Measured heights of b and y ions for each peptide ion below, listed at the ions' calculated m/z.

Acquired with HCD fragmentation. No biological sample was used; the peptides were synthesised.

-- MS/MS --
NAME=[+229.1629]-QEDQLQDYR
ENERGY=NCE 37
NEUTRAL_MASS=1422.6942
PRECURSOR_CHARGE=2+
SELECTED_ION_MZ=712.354
175.119 32 = y1
338.182 100 = y2
358.229 19 = b1
453.209 5 = y3
487.271 15 = b2
581.268 5 = y4
602.298 56 = b3
694.352 6 = y5
730.357 37 = b4
822.410 34 = y6
843.441 20 = b5
937.437 11 = y7
971.500 11 = b6
1066.480 13 = y8
1086.526 46 = b7

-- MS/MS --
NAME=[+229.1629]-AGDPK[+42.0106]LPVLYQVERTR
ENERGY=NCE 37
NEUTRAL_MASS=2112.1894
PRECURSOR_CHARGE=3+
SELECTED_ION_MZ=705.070
175.119 13 = y1
216.638 15 = y3^2
276.167 6 = y2
301.207 8 = b1
358.229 5 = b2
370.711 14 = b5^2
427.253 8 = b6^2
432.268 5 = y3
473.256 100 = b3
475.779 3 = b7^2
476.254 5 = y7^2
532.796 3 = y8^2
561.310 3 = y4
570.308 2 = b4
581.855 1 = b9^2
630.857 16 = y10^2
687.399 3 = y11^2
740.414 45 = b5
788.437 4 = y6
820.978 81 = y13^2
853.498 28 = b6
907.002 2 = y15^2
951.501 8 = y7
970.046 4 = b15^2
1064.585 4 = y8
1163.653 3 = y9
1260.706 11 = y10

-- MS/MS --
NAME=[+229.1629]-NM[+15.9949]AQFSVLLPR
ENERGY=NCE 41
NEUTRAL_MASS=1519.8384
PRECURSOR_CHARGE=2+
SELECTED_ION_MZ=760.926
175.119 61 = y1
272.172 100 = y2
344.213 89 = b1
385.256 26 = y3
491.249 16 = b2
562.286 16 = b3
597.408 21 = y5
684.440 22 = y6
690.344 29 = b4
831.509 30 = y7
837.413 9 = b5
924.445 20 = b6
1023.513 11 = b7
1030.604 60 = y9